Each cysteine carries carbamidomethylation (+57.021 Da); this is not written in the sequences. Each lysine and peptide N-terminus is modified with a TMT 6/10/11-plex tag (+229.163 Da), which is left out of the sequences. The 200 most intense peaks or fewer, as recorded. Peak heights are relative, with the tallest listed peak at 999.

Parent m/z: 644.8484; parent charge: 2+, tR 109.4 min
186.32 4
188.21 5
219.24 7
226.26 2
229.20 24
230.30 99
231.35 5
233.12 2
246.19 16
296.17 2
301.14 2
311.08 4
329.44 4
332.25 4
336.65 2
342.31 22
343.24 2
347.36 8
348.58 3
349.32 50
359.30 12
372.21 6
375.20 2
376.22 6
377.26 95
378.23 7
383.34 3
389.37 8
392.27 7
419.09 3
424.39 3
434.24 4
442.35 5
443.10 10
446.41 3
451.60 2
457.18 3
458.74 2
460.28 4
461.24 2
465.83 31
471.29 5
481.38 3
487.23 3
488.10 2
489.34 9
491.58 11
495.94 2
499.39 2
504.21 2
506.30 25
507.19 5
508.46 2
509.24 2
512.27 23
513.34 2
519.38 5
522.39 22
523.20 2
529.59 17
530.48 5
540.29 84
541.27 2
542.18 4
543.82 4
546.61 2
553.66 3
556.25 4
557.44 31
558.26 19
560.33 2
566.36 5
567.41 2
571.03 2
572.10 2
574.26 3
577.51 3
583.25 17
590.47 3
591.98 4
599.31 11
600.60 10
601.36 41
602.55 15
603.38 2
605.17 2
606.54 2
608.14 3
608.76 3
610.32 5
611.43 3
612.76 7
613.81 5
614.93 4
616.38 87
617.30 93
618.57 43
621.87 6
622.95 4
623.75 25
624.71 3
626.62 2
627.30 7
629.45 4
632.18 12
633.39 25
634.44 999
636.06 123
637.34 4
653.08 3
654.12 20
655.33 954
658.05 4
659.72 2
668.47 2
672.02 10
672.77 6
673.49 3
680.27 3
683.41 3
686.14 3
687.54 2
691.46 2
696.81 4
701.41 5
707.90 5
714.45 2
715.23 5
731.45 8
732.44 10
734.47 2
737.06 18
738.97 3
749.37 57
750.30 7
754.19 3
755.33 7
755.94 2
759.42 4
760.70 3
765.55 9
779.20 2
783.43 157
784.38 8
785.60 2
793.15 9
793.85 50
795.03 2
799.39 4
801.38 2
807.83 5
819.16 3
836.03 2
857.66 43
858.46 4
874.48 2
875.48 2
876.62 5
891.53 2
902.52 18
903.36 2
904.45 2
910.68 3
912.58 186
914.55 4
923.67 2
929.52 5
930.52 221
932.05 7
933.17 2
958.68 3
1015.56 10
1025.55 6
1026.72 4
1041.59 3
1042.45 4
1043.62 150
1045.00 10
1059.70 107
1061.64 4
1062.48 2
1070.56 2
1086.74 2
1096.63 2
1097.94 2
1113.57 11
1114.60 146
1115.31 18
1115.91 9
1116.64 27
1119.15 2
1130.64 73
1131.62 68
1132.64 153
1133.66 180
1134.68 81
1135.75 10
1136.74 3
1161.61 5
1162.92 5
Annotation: 506.30 (y4) | 634.44 (y5) | 749.37 (y6) | 912.58 (y7) | 377.26 (b1) | 540.29 (b2) | 655.33 (b3) | 783.43 (b4) | 930.52 (b5) | 1043.62 (b6) | 1114.60 (b7) | 229.20 (y2-NH3) | 342.31 (y3-NH3) | 616.38 (y5-H2O) | 617.30 (y5-NH3) | 522.39 (b2-H2O) | 349.32 (a1) | 512.27 (a2) | 636.06 (precursor-H2O 2+) | 378.23 (b1 isotope) | 507.19 (y4 isotope) | 523.20 (b2-H2O isotope) | 541.27 (b2 isotope) | 750.30 (y6 isotope) | 784.38 (b4 isotope)
Assignment: FYDQFLAR
Match probability: 99%
Close rivals: -
Mods: only the fixed ones | Molecular formula: C59[13C]4H90N13[15N]O15 | Calculated mass: 1287.6815 Da | Mass error: +0.6 ppm | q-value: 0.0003 | Protein match: Flavo-diiron protein FprA1 (PAPYR_9607, A0ABQ8U812) | Residues: 58-65 | Organism: Paratrimastix pyriformis | Precursor neutral mass: 1287.682 Da | Order not fixed by the main ion series: none

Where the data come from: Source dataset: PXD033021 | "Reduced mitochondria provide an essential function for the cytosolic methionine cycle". Derived from Paratrimastix pyriformis. Proteolytic enzyme: trypsin. Spectra were recorded on Orbitrap Fusion using CID fragmentation. MS2 resolution: low (0.5 m/z tolerance).